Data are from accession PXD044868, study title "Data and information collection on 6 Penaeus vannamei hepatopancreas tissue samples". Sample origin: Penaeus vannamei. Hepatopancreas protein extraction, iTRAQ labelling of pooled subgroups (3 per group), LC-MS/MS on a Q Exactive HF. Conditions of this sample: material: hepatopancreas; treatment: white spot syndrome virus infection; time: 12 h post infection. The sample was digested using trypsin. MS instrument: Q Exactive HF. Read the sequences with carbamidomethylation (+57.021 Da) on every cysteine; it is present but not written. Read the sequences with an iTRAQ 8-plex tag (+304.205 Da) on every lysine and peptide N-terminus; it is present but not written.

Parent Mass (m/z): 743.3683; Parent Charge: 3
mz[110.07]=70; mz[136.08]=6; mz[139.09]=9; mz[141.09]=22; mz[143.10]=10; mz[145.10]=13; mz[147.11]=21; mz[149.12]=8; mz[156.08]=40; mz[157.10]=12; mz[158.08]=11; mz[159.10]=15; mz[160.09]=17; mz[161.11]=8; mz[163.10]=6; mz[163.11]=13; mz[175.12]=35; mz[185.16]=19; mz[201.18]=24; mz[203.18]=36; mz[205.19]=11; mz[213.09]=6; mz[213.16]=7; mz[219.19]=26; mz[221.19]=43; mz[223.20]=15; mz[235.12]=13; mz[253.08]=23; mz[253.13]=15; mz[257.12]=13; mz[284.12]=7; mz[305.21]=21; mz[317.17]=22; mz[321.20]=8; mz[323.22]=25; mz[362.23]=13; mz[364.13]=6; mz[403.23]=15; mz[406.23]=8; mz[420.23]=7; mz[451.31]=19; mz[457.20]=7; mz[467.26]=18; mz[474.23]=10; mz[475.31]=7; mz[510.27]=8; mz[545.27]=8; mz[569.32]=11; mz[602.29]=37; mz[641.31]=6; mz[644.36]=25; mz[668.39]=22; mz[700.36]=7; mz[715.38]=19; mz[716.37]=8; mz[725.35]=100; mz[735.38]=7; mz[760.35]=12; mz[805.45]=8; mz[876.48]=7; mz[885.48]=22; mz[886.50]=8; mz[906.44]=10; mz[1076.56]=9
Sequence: YTVHAPDASEEEGAPLTH - moderate
Observed mass: 2227.083 Da
Identified fragments:
- 110.07: Imm-H
- 156.08: y1
- 668.39: b3
- 467.26: y4
- 403.23: b4++
- 257.12: y2
- 569.32: b2
- 805.45: b4
- 876.48: b5
- 136.08: Imm-Y